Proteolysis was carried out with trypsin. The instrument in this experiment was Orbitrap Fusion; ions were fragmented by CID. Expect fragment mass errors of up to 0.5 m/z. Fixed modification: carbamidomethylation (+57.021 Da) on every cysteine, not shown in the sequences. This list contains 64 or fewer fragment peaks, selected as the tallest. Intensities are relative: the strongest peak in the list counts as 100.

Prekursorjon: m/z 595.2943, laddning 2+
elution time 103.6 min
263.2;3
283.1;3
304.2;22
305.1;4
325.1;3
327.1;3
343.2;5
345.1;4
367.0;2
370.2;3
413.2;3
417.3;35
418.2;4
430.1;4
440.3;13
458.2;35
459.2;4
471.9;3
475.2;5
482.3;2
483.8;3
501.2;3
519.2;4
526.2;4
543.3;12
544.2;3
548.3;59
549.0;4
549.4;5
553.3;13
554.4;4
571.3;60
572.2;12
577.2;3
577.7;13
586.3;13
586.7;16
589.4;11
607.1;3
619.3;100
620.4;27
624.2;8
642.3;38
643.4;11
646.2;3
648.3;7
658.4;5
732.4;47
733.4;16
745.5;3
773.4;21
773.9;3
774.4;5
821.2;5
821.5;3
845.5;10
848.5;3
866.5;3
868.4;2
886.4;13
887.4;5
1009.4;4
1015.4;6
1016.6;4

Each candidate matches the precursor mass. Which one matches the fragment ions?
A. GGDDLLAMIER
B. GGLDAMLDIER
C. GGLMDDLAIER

Result: A, GGDDLLAMIER. Ion matches (b and y): 14 for A, 7 for B and 6 for C.

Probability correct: 0.99
Annotation: {"619.3": "y5", "571.3": "b6", "548.3": "y4", "732.4": "y6", "642.3": "b7", "458.2": "b5", "417.3": "y3", "620.4": "y5 M+1", "304.2": "y2", "773.4": "b8", "733.4": "y6 M+1", "586.3": "parent-H2O++", "553.3": "b6-H2O", "440.3": "b5-H2O", "886.4": "b9", "572.2": "b6 M+1", "543.3": "a6", "643.4": "b7 M+1", "845.5": "y7", "887.4": "b9 M+1", "345.1": "b4", "418.2": "y3 M+1", "554.4": "b6-H2O M+1", "459.2": "b5 M+1", "327.1": "b4-H2O", "868.4": "b9-H2O"}